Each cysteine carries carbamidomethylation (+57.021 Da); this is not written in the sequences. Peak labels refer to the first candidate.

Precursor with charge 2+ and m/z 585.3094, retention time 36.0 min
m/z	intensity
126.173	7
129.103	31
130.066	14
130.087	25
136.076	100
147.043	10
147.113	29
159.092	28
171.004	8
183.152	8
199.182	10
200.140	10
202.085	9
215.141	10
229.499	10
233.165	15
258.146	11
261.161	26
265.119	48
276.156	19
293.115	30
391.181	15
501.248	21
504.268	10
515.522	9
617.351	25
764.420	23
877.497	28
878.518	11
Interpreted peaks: y1-H2O (129.103); y1-NH3 (130.087); Y immonium (136.076); y1 (147.113); int(LF-CO) (233.165); y2-H2O (258.146); int(LF) (261.161); a2 (265.119); y2 (276.156); b2 (293.115); y3 (391.181); y4 (504.268); y5 (617.351); y6 (764.420); y7 (877.497)
Proposed peptide: YELFILDEK (confidence 99%)
Chemical formula: C56H84N10O17
Calculated mass: 1168.6016 Da
Matched intensity: 73%
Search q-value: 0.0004
Measured neutral mass: 1168.604 Da

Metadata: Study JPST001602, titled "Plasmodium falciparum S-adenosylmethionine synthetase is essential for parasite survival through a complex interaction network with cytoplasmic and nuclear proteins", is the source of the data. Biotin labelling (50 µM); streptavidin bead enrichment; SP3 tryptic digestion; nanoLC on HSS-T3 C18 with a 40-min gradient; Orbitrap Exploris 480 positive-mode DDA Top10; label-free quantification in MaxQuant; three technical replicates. Protease: trypsin. Acquired with HCD fragmentation.